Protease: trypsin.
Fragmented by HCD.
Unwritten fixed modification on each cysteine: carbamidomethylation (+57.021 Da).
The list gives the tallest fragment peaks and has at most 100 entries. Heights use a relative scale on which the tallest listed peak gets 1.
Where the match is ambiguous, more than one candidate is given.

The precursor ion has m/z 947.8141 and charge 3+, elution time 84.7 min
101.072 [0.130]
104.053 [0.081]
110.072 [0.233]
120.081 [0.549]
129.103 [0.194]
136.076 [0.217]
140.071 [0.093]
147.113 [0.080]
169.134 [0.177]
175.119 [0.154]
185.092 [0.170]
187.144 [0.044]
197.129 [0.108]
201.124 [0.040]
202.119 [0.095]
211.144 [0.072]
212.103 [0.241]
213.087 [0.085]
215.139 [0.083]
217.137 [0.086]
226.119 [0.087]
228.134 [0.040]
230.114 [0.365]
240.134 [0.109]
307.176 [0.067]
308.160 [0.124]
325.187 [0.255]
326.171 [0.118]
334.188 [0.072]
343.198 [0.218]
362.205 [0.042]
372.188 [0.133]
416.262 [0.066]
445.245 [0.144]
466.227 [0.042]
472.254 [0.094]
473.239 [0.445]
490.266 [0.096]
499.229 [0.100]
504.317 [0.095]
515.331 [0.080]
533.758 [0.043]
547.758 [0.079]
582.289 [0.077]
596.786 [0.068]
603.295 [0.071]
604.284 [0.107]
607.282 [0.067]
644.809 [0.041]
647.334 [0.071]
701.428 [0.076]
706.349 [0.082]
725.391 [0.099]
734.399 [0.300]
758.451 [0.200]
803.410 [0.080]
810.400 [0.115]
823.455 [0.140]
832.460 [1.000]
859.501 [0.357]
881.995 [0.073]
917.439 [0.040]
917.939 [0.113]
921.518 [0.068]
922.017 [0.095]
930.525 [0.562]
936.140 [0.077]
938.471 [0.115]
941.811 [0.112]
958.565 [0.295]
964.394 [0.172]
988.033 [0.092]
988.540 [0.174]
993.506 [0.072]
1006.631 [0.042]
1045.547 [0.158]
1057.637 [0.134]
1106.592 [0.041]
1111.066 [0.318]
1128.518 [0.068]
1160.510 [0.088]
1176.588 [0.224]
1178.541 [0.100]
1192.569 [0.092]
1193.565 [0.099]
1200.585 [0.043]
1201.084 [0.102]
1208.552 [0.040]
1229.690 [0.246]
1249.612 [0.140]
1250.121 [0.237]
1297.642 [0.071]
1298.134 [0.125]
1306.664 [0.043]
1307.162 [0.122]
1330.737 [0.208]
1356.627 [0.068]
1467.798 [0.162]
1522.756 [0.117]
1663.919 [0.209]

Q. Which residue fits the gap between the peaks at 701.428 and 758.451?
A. Between the peaks lies a gap of 57.023, matching glycine (G), for which the residue mass is 57.021.

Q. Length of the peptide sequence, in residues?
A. A total of 26 residues.

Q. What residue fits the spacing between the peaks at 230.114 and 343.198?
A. That is a gap of 113.084, so it matches leucine or isoleucine (L/I) (residue mass 113.084).

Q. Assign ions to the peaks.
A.
y1	175.119
y3	416.262
y4	515.331
y6	701.428
y7	758.451
y8	859.501
y9	958.565
y10	1057.637
y12	1229.690
y13	1330.737
y14	1467.798
y14(2+)	734.399
y16	1663.919
y16(2+)	832.460
y17(2+)	881.995
y18(2+)	930.525
y19(2+)	988.033
y20(2+)	1045.547
y21(2+)	1111.066
y22(2+)	1176.588
y23(2+)	1250.121
y24(2+)	1306.664
b2	230.114
b3	343.198
b4	490.266
y14-H2O(2+)	725.391
y16-H2O(2+)	823.455
y18-H2O(2+)	921.518
b2-H2O	212.103
b2-NH3	213.087
b3-H2O	325.187
b3-NH3	326.171
b4-H2O	472.254
b4-NH3	473.239
b5-H2O	603.295
b5-NH3	604.284
b8-H2O	964.394
b10-H2O	1160.510
b12-H2O	1356.627
a1	101.072
a2	202.119
p-H2O(3+)	941.811
internal-PV-CO	169.134
internal-TL-CO	187.144
internal-PV	197.129
internal-VT	201.124
internal-TL	215.139
internal-PVH	334.188
internal-TLF	362.205
internal-PVHTGD	607.282
immonium M	104.053
immonium H	110.072
immonium F	120.081
y18-H2O(2+) isotope	922.017
y19(2+) isotope	988.540
y24(2+) isotope	1307.162

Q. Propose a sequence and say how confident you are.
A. QTLFMMDDPVPVHTGDVVTGSVVLQR
P(correct): 99%

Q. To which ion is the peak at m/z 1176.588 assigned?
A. mz=1176.588; ion=y22(2+); description=the last 22 residues (MMDDPVPVHTGDVVTGSVVLQR), charge 2+

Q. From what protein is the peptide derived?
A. Protein arginine N-methyltransferase 2 (PRMT2, P55345), residues 372 to 397.

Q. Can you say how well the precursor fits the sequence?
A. The error is +0.1 ppm relative to the theoretical m/z of 947.8140.

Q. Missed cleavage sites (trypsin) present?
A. The peptide contains none.